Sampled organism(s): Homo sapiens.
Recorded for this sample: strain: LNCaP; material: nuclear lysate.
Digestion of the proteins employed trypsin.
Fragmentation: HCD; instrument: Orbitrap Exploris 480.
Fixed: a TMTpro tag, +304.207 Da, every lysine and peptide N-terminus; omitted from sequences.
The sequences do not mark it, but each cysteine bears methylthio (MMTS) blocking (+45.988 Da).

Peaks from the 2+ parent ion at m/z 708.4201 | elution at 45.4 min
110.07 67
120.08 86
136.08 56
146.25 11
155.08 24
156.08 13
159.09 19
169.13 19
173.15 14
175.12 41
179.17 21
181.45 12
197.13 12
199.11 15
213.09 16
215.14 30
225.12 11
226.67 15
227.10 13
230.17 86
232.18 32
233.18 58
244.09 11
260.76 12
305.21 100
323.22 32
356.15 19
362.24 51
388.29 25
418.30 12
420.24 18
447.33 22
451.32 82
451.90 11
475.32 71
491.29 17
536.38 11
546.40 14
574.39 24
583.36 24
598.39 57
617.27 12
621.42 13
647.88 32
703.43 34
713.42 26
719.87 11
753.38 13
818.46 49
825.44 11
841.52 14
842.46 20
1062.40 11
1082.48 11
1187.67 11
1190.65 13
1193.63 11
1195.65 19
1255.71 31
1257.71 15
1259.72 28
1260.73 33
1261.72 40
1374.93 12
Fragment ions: F immonium = 120.08, cleaved tag = 305.21, b1+ = 362.24, a2+ = 447.33, y1+ = 451.32, b2+ = 475.32, a3+ = 546.40, b3+ = 574.39, y2+ = 598.39, b4+ = 703.43, y3+ = 713.42, b5+ = 818.46, y4+ = 842.46
Proposed sequence: GLVEDFK
Reliability: 0.99
Formula: C53[13C]14H108N10[15N]4O18 | Calculated mass: 1414.8317 Da | Precursor mass error: -4.3 ppm | Intensity explained: 36% | Cleavages seen: 6 of 6 | Protein: Keratin, type II cytoskeletal 8 (KRT8, P05787) | Cleavage: one end was not made by the enzyme | Stretches of unproven order: none